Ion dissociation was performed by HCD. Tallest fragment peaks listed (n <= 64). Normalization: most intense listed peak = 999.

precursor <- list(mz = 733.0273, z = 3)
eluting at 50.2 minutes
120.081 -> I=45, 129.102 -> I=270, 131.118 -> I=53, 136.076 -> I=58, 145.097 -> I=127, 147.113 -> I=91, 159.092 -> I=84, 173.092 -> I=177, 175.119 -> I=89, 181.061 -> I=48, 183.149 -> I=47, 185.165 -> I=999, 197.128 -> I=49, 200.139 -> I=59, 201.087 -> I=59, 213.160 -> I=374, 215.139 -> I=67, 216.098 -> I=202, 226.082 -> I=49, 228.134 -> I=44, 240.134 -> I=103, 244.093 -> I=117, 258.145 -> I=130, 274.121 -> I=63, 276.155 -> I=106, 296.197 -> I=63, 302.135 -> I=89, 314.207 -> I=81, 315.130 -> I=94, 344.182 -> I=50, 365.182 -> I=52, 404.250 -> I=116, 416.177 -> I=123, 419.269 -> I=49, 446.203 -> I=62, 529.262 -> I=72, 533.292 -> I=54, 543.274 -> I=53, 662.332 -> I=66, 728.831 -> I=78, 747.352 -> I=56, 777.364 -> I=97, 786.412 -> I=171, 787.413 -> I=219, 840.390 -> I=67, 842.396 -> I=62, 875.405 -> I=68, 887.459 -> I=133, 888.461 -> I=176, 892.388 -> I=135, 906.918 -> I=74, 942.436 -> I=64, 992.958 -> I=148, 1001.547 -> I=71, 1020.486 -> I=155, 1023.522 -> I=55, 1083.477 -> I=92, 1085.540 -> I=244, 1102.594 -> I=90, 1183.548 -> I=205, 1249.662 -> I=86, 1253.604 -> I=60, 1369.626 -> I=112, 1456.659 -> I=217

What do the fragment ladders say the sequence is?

Precursor: m/z 733.0273; charge: 3+; neutral mass: 2196.060 Da.

For the y series, read from the C-terminus and start from water plus a proton (19.018):
y1 147.113: +128.095 = K
y2 276.155: +129.042 = E
y3 404.250: +128.095 = K
y4 533.292: +129.042 = E
y5 662.332: +129.040 = E
y6 777.364: +115.032 = D
y7 892.388: +115.024 = D
y8 1020.486: +128.098 = K
y9 1183.548: +163.062 = Y
y10 1369.626: +186.078 = W
y11 1456.659: +87.033 = S
Step from the final y ion to the whole peptide (MH+): 740.41 = a stretch that the mass alone does not identify

From the N-terminus, the b series, with one proton (1.007) as its origin:
b2 213.160: +212.153 = a gap that could be L/I + V
b3 314.207: +101.047 = T

The complement of y 1456.659 lies 427.21 from b 314.207: a stretch that the mass alone does not identify

Result: <212.153>T<427.21>SWYKDDEEKEK, incomplete where a mass is shown.

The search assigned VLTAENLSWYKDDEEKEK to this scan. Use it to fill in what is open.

The gap of 212.153 is VL, calculated 212.152.
The gap of 427.21 is AENL, calculated 427.207.
Whole peptide: calculated 2196.059 Da, measured 2196.060.

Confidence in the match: 99%
Annotated peaks: y1-H2O (129.102) | Y immonium (136.076) | int(TA-CO) (145.097) | y1 (147.113) | W immonium (159.092) | int(TA) (173.092) | a2 (185.165) | int(LT-H2O) (197.128) | int(NL-CO) (200.139) | int(AE) (201.087) | b2 (213.160) | int(LT) (215.139) | int(EN-CO) (216.098) | int(EN-H2O) (226.082) | int(NL) (228.134) | int(EN) (244.093) | y2-H2O (258.145) | int(SW) (274.121) | y2 (276.155) | b3-H2O (296.197) | int(TAE) (302.135) | b3 (314.207) | int(AEN) (315.130) | y3 (404.250) | int(TAEN) (416.177) | y4 (533.292) | y5 (662.332) | y11++ (728.831) | y6 (777.364) | y13++ (842.396) | y7 (892.388) | y14++ (906.918) | y15++ (942.436) | y16++ (992.958) | y8 (1020.486) | y9 (1183.548) | y10 (1369.626) | y11 (1456.659)